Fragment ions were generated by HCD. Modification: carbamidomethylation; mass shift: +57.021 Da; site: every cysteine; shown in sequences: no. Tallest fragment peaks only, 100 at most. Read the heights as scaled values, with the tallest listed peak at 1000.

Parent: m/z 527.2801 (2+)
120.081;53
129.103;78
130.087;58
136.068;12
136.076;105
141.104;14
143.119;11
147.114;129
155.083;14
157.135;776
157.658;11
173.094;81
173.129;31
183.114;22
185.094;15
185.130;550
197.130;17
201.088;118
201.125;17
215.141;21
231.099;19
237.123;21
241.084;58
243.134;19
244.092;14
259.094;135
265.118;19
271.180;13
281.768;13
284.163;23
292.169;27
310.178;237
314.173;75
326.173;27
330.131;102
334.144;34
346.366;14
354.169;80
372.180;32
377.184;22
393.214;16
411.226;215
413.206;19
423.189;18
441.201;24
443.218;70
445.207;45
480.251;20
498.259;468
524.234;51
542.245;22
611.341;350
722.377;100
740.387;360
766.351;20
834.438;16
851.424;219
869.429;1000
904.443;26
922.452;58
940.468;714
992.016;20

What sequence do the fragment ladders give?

Charge 2+ and m/z 527.2801 put the neutral mass of the precursor at 1052.546 Da.

The y series is read from the C-terminus and starts from water plus a proton (19.018):
y1 147.114: +128.096 = K
y2 310.178: +163.064 = Y
y3 411.226: +101.048 = T
y4 498.259: +87.033 = S
y5 611.341: +113.082 = L/I
y6 740.387: +129.046 = E
y7 869.429: +129.042 = E
y8 940.468: +71.039 = A
Delta mass, final y ion to intact peptide (MH+): 113.08 = L/I

Reading from the N-terminal end, the b series starts at a proton (1.007):
b2 185.130: +184.123 = a gap (could be A + L/I, in either order)
b3 314.173: +129.043 = E
b4 443.218: +129.045 = E

Spectrum assigned to LAEELSTYK (calc. 1052.539 Da). The mass differences alone cannot distinguish L from I.

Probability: 99%
Explained peaks: 129.103 (y1-H2O) | 130.087 (y1-NH3) | 136.076 (Y immonium) | 147.114 (y1) | 157.135 (a2) | 173.094 (internal-AE-CO) | 173.129 (internal-LS-CO) | 183.114 (internal-LS-H2O) | 185.130 (b2) | 201.088 (internal-AE) | 201.125 (internal-LS) | 215.141 (internal-EL-CO) | 231.099 (internal-EE-CO) | 237.123 (internal-TY-CO) | 241.084 (internal-EE-H2O) | 243.134 (internal-EL) | 259.094 (internal-EE) | 265.118 (internal-TY) | 292.169 (y2-H2O) | 310.178 (y2) | 314.173 (b3) | 330.131 (internal-AEE) | 354.169 (internal-EEL-H2O) | 372.180 (internal-EEL) | 393.214 (y3-H2O) | 411.226 (y3) | 443.218 (b4) | 480.251 (y4-H2O) | 498.259 (y4) | 611.341 (y5) | 722.377 (y6-H2O) | 740.387 (y6) | 851.424 (y7-H2O) | 869.429 (y7) | 922.452 (y8-H2O) | 940.468 (y8)